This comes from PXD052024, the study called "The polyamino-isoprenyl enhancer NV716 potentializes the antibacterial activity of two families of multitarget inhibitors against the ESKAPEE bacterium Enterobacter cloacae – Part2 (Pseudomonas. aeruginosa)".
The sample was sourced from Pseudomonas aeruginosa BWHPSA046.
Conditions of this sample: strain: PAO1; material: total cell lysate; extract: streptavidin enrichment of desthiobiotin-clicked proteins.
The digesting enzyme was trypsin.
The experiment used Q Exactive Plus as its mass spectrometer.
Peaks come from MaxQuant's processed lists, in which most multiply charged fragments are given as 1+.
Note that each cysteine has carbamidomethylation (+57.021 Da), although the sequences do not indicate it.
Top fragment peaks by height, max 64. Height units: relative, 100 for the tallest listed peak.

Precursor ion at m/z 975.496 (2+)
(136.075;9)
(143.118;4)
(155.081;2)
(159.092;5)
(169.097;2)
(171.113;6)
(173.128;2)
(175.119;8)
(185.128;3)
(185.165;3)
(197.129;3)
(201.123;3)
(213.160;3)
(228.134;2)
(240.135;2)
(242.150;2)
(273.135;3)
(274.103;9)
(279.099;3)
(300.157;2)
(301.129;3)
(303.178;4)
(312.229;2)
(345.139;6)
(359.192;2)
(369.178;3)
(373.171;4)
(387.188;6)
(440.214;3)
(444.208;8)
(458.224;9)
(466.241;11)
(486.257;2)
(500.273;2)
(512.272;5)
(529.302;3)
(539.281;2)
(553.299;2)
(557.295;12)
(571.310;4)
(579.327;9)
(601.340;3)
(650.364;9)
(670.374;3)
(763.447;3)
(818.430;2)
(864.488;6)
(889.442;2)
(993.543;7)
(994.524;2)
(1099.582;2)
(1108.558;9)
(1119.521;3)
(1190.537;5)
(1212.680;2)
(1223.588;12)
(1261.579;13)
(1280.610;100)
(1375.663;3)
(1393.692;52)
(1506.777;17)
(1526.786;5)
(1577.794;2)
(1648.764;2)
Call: AVSDALLGDDETLALYQR (99%)
PTMs: none | Chemical formula: C84H136N22O31 | Monoisotopic mass: 1948.9742 Da | Intensity explained: 72% | Cleavages seen: 15 of 17 | Stretches of unproven order: A1-V2, S3-D4
Ion assignments: immonium Y at 136.075, a2 at 143.118, b2 at 171.113, y1 at 175.119, int. AL at 185.128, b3-18 at 240.135, int. SDA at 274.103, int. DAL at 300.157, y2 at 303.178, b4 at 373.171, int. SDAL at 387.188, b5 at 444.208, y3 at 466.241, b6-18 at 539.281, b6 at 557.295, y4 at 579.327, y5 at 650.364, b7 at 670.374, y6 at 763.447, y7 at 864.488, y8 at 993.543, y9 at 1108.558, y10 at 1223.588, y11 at 1280.610, y12 at 1393.692, y13 at 1506.777